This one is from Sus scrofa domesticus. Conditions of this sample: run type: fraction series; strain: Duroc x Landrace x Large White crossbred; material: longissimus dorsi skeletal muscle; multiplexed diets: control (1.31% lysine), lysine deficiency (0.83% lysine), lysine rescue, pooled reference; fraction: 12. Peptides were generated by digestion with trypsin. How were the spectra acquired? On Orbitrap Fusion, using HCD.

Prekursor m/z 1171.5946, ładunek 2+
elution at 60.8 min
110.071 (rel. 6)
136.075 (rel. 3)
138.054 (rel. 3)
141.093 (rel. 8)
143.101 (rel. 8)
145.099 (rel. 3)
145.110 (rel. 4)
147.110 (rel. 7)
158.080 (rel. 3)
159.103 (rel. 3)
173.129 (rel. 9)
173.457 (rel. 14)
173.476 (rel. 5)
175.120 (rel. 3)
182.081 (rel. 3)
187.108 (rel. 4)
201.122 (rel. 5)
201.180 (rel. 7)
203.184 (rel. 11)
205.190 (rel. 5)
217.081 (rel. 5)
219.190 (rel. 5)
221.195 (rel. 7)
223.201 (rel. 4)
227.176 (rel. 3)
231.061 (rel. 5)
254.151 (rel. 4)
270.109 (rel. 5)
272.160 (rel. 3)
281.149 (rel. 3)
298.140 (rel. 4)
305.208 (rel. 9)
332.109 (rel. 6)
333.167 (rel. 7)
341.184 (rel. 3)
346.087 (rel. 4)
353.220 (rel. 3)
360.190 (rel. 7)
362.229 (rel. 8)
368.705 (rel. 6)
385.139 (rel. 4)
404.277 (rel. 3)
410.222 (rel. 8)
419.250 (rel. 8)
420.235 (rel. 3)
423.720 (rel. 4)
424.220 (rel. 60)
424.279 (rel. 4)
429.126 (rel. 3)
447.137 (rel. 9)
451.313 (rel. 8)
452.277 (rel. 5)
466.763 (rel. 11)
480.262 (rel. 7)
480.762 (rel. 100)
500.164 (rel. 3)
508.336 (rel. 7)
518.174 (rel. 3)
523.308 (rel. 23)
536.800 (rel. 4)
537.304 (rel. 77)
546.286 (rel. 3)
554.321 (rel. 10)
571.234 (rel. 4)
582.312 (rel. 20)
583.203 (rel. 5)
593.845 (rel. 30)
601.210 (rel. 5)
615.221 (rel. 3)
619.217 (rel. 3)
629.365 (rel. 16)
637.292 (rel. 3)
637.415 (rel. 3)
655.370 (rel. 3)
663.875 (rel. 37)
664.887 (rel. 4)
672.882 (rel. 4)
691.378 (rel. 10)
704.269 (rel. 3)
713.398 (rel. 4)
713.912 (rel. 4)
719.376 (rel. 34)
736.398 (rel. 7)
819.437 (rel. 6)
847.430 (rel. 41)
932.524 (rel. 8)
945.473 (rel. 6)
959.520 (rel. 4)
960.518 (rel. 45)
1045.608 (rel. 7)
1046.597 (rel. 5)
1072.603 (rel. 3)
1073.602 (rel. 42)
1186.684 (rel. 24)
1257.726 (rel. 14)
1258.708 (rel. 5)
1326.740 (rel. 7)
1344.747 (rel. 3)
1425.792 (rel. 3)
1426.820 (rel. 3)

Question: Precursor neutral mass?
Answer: Evaluating 2 × (m/z − 1.00728) gives 2341.175 Da.

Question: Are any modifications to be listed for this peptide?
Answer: Yes, modified as follows: an iTRAQ 8-plex tag on the N-terminus.

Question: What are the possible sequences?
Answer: [+304.2054]-GGYHQLIIASVTDDDATVY
Chance of being right: 0.99

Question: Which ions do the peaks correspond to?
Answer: b6 (960.518), b7 (1073.602), b5 (847.430), b10-18(2+) (663.875), b4 (719.376), b8 (1186.684), b3 (582.312), b9(2+) (629.365), b9 (1257.726), a3 (554.321), a4 (691.378), internal-TDDD (447.137), a6 (932.524), b1 (362.229), b2 (419.250), a7 (1045.608), b10-18 (1326.740), internal-TDD (332.109), a5 (819.437), b15(2+) (945.473), immonium H (110.071), b10(2+) (672.882), internal-IAS-18 (254.151), internal-DDD (346.087), b11-17(2+) (713.912), b11-18(2+) (713.398), immonium Y (136.075), y2 (281.149), y1 (182.081), b10 (1344.747), b11-18 (1425.792), internal-IAS (272.160), b11-17 (1426.820)

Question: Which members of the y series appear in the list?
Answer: y1 and y2.

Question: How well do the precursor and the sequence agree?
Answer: Since the calculated m/z is 1171.5945, the error works out to +0.1 ppm.

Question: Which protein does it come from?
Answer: Titin (A0A480SN35), residues 25757 to 25775; the same sequence is also encoded elsewhere (other genes: 18).

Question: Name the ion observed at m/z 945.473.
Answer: Peak at m/z 945.473, assigned b15(2+): the first 15 residues (GGYHQLIIASVTDDD), charge 2+.